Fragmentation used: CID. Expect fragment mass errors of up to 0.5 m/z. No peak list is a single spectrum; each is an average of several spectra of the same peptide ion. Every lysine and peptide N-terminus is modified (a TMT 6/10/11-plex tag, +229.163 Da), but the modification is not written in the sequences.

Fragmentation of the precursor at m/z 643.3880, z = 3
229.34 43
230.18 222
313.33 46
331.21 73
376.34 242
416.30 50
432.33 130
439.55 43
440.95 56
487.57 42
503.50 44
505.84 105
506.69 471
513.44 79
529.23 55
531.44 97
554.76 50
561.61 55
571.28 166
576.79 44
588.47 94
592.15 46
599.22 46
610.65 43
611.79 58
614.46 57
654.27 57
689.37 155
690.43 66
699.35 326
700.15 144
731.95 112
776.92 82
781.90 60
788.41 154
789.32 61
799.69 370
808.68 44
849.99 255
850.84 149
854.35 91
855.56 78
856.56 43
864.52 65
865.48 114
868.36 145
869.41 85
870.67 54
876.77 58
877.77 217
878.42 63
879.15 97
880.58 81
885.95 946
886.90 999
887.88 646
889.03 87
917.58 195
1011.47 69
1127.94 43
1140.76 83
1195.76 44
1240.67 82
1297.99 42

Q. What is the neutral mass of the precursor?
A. The neutral mass is 1927.142 Da, from (m/z − 1.00728) × 3.

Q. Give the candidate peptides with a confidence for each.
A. TTVTGVEMFKK
Posterior probability: 99%

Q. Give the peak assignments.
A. b1 331.21, y1 376.34, b2 432.33, y3²⁺ 440.95, y4²⁺ 506.69, b3-H2O 513.44, b3 531.44, y5²⁺ 571.28, b4-H2O 614.46, b5 689.37, y8²⁺ 699.35, b10²⁺ 776.92, b6 788.41, b6 M+1 789.32, y10²⁺ 799.69, y3 880.58, b7 917.58, y5 1140.76, b9 1195.76

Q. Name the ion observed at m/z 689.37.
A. m/z 689.37 is b5: the first 5 residues (TTVTG), charge 1+.

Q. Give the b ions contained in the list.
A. b1, b2, b3, b5, b6, b7, b9 and b10.

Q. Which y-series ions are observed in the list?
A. y1, y3, y4, y5, y8 and y10.